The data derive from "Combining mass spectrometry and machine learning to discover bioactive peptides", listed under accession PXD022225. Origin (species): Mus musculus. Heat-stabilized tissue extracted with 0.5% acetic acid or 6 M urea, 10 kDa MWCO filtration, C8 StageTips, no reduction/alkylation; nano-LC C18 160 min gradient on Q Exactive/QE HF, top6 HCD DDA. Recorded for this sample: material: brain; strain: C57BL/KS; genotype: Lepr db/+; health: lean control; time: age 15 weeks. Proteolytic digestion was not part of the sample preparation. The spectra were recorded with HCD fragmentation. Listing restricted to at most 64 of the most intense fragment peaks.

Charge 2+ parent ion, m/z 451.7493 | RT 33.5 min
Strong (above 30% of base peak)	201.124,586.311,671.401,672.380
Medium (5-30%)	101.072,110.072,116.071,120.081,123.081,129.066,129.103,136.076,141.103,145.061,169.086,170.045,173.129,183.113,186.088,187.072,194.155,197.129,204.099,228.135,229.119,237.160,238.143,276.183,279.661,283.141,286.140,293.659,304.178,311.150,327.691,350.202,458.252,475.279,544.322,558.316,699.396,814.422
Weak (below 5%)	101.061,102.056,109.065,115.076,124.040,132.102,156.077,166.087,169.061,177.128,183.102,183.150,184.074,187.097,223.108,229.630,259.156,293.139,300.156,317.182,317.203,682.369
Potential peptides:
1) RFPGQLNA, 0.90
Formula: C40H63N13O11
Precursor error: +7.8 ppm
Cleavages seen: 4 of 7
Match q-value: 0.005
Observed mass: 901.484 Da
Matched peaks:
| m/z | ion |
|---|---|
| 204.10 | y_2 |
| 317.18 | y_3 |
| 304.18 | b_2 |
| 458.25 | b_4 |
| 229.63 | b_4++ |
| 586.31 | b_5 |
| 293.66 | b_5++ |
| 699.40 | b_6 |
| 350.20 | b_6++ |
| 186.09 | y_2-H2O |
| 187.07 | y_2-NH3 |
| 300.16 | y_3-NH3 |
| 682.37 | b_6-NH3 |
| 276.18 | a_2 |
| 558.32 | a_5 |
| 671.40 | a_6 |
| 283.14 | internal-PGQ |
| 101.07 | Imm-Q |
| 120.08 | Imm-F |